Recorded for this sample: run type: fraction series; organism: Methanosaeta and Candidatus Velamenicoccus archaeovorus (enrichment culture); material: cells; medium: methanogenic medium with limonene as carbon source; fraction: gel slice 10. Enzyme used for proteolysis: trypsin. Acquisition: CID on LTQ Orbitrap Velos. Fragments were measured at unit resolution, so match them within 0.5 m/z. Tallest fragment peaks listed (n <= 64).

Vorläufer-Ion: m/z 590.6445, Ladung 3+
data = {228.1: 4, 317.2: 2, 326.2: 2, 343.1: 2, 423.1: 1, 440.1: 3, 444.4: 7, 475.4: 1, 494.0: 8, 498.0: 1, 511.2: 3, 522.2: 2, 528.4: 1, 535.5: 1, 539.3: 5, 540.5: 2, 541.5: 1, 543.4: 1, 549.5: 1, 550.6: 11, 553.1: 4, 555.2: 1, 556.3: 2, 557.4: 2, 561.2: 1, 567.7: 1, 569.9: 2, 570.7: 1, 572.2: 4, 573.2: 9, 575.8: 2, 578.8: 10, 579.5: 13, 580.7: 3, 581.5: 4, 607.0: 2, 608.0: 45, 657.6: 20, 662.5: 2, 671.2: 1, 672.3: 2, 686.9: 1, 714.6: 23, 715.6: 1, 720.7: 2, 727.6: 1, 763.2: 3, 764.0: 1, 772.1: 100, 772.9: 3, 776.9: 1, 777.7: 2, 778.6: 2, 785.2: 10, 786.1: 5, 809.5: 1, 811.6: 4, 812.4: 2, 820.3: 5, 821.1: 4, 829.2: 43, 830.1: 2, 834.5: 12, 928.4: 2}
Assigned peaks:
ion	m/z
b2	228.1
b3	343.1
b4-NH3	440.1
y8++	444.4
y9++	494.0
b5-NH3	539.3
b5-NH3 isotope	540.5
y10++	550.6
y15+++	553.1
b5	556.3
y11++	608.0
y12++	657.6
y13++	714.6
y14++	772.1
y15++	829.2
Candidates, best first:
  LNDNVDIVGMRPEIGK (99%)
PTMs: none
Molecular formula: C75H128N22O25S
Theoretical neutral mass: 1768.9142 Da
Precursor error: -1.4 ppm
Explained intensity: 66%
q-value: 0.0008
Order not shown by the fragments: G9-K16